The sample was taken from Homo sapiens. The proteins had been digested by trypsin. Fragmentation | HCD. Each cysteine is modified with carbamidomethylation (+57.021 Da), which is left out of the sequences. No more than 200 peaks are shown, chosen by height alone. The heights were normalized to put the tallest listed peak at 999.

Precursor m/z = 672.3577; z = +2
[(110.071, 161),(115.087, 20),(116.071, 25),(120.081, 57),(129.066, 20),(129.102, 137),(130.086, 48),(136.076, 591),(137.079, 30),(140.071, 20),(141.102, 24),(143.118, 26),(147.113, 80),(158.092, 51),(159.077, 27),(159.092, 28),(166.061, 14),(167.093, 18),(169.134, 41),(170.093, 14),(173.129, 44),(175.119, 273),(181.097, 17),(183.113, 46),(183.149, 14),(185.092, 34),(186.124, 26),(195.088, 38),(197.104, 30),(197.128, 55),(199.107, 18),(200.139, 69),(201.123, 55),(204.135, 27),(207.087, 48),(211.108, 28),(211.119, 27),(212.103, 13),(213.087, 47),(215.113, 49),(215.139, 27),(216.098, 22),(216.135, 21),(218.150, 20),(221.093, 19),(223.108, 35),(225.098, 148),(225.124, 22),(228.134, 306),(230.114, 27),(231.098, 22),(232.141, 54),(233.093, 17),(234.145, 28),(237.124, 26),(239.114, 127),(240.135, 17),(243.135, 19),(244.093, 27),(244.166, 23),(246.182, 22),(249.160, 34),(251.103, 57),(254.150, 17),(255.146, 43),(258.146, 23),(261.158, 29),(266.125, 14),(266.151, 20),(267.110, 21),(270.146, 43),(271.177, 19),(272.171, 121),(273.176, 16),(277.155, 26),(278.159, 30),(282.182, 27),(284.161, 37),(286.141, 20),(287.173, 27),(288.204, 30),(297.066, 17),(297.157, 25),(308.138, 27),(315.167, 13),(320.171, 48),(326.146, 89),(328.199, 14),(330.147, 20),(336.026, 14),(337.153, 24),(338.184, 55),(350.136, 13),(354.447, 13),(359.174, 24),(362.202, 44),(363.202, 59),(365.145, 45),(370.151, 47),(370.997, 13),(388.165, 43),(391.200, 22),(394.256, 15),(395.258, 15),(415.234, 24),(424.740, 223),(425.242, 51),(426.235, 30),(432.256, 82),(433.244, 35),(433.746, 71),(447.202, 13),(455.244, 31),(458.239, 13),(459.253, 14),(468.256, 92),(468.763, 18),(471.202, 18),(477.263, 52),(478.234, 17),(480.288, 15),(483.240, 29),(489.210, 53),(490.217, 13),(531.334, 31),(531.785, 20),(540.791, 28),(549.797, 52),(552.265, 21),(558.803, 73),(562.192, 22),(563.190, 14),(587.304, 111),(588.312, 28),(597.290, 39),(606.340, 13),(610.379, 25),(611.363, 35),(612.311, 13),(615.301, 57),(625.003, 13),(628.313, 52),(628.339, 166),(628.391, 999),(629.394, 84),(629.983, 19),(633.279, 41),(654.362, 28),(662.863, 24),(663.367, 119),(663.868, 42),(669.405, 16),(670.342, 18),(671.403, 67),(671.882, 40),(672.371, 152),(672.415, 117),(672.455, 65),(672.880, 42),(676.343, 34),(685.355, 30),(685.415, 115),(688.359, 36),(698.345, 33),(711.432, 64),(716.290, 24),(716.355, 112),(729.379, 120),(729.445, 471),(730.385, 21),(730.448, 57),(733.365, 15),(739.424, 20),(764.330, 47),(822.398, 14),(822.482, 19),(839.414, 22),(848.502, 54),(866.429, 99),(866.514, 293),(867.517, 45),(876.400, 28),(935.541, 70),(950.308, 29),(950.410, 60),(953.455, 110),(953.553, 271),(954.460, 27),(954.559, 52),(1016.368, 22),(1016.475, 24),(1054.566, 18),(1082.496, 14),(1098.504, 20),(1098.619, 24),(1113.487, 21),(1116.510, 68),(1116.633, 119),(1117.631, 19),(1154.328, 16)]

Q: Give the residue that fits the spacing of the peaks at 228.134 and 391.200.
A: The gap comes to 163.066. The residue that fits is tyrosine (Y), residue mass 163.063.

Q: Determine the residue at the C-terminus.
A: Arginine, written R.

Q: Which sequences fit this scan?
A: {"GGIYSHTPVSLGR": "99%"}

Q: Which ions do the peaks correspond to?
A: 175.119 -> y1+ | 232.141 -> y2+ | 432.256 -> y4+ | 433.746 -> y8++ | 477.263 -> y9++ | 228.134 -> b3+ | 391.200 -> b4+ | 478.234 -> b5+ | 158.092 -> y1-NH3+ | 215.113 -> y2-NH3+ | 328.199 -> y3-NH3+ | 415.234 -> y4-NH3+ | 424.740 -> y8-H2O++ | 468.256 -> y9-H2O++ | 200.139 -> a3+ | 363.202 -> a4+ | 240.135 -> int(SLG-H2O) | 258.146 -> int(SLG) | 266.151 -> int(PVS-H2O) | 284.161 -> int(PVS) | 308.138 -> int(SHT-H2O) | 326.146 -> int(SHT) | 489.210 -> int(YSHT) | 110.071 -> Imm-H | 136.076 -> Imm-Y | 137.079 -> Imm-Y iso1 | 425.242 -> y8-H2O++ iso1 | 490.217 -> int(YSHT) iso1

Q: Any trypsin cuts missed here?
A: No site was missed.